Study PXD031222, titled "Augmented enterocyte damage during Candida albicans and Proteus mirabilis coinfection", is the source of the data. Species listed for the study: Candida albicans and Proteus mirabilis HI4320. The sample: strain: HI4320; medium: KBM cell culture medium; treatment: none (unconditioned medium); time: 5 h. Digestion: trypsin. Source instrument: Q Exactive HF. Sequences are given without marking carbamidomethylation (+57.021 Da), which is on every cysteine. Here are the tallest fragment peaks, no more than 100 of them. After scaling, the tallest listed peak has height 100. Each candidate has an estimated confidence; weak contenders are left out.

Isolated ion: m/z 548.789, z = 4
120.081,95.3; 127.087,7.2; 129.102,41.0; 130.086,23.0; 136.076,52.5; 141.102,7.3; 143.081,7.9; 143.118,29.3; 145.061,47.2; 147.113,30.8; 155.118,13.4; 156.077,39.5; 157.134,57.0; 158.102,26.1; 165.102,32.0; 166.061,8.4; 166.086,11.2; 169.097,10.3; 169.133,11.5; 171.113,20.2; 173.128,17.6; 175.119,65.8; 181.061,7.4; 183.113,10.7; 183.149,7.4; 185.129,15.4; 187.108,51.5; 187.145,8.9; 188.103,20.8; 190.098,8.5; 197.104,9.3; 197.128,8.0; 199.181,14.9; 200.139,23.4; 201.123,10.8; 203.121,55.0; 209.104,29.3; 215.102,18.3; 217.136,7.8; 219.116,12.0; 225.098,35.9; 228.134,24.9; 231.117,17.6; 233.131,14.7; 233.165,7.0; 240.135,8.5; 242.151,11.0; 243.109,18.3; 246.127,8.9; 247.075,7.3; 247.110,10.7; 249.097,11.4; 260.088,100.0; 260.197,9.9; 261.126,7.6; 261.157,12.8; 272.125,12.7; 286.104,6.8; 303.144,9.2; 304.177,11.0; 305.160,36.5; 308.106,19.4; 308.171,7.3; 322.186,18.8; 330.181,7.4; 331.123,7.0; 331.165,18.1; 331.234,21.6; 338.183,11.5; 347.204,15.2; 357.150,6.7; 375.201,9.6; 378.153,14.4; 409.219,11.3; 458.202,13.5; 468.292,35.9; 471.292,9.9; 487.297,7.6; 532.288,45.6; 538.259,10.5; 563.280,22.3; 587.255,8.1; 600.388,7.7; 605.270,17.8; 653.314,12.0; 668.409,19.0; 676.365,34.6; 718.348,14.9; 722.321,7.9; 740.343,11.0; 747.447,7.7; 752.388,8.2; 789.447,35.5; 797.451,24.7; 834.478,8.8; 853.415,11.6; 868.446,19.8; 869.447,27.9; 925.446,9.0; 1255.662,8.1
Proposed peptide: SGDVAIGISHSGNSLETVHALK
Chance of being right: 90%
Mods: none | Molecular formula: C93H154N28O33 | Calculated monoisotopic mass: 2191.1233 Da | Matched intensity: 18% | Cleavages seen: 9 of 21 | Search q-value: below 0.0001 | Organism: Proteus mirabilis | Neutral mass: 2191.127 Da | Residues whose order the peaks leave open: S1-G2, V4-H10, S11-L15, T17-V18
Annotated peaks: y(1) at 147.113, y(2) at 260.197, y(3) at 331.234, y(4) at 468.292, y(6) at 668.409, y(7) at 797.451, y(12) at 1255.662, b(2) at 145.061, b(3) at 260.088, y(1)-H2O at 129.102, y(1)-NH3 at 130.086